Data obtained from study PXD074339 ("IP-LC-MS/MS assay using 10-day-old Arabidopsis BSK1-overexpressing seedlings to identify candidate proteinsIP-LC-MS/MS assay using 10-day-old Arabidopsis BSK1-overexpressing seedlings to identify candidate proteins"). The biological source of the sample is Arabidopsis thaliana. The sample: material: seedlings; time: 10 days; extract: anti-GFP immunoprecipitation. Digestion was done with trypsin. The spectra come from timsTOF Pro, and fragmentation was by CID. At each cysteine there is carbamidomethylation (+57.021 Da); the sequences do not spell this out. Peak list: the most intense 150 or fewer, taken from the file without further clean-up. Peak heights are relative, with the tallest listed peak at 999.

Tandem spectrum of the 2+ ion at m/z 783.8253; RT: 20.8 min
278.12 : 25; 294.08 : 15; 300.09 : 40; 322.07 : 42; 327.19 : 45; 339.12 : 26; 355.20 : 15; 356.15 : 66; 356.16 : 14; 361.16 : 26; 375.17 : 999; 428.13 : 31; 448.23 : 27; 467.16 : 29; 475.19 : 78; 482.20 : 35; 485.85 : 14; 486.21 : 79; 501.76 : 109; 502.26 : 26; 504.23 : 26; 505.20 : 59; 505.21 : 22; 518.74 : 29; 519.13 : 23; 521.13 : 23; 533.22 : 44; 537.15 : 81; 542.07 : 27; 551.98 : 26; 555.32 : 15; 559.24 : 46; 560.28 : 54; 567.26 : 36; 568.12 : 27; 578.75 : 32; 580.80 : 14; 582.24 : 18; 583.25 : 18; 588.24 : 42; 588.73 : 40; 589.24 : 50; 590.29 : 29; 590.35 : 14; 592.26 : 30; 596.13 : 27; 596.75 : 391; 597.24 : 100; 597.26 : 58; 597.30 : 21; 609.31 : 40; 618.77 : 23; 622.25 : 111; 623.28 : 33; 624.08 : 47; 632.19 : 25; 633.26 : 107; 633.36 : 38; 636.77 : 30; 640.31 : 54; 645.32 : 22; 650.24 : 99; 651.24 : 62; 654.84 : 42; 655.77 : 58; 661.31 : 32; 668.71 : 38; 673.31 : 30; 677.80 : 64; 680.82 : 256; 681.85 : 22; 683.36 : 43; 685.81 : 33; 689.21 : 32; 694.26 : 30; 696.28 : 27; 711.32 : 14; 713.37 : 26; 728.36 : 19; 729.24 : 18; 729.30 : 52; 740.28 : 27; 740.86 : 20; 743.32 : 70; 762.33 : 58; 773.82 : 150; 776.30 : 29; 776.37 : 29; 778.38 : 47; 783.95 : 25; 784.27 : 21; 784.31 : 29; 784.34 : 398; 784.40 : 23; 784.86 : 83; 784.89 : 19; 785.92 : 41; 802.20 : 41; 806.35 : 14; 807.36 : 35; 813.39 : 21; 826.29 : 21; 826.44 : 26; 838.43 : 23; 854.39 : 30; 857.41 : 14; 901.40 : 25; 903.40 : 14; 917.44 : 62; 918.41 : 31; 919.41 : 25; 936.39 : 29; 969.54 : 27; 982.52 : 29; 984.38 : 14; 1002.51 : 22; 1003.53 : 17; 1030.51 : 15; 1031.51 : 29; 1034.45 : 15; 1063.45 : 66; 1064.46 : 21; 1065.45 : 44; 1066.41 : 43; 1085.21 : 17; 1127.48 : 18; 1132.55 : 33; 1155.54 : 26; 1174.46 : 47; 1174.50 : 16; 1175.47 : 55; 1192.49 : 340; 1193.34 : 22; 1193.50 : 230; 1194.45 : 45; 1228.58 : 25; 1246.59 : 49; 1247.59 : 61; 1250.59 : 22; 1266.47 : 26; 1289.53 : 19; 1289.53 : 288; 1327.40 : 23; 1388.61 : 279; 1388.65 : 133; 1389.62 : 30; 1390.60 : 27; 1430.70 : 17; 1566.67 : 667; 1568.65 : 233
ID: CCSELRQEEPVC
Match confidence: secure, 99%
Elemental formula: C60H99N19O24S3 | Theoretical neutral mass: 1565.6272 Da | Error: +5.6 ppm | Matched intensity: 40% | Peptide ends: one end was not made by the enzyme | Order taken from the database: S3-E4
Assignments: 278.12 [y2], 375.17 [y3], 504.23 [y4], 633.26 [y5], 917.44 [y7], 1030.51 [y8], 1246.59 [y10], 537.15 [b4], 650.24 [b5], 806.35 [b6], 1063.45 [b8], 1192.49 [b9], 596.75 [b9++], 1289.53 [b10], 1388.61 [b11], 486.21 [y4-H2O], 743.32 [y6-H2O], 1228.58 [y10-H2O], 1174.46 [b9-H2O], 1175.47 [b9-NH3], 588.24 [b9-NH3++], 636.77 [b10-NH3++], 685.81 [b11-H2O++], 597.24 [b9++ isotope], 651.24 [b5 isotope], 1064.46 [b8 isotope], 1193.50 [b9 isotope], 1247.59 [y10 isotope], 1389.62 [b11 isotope]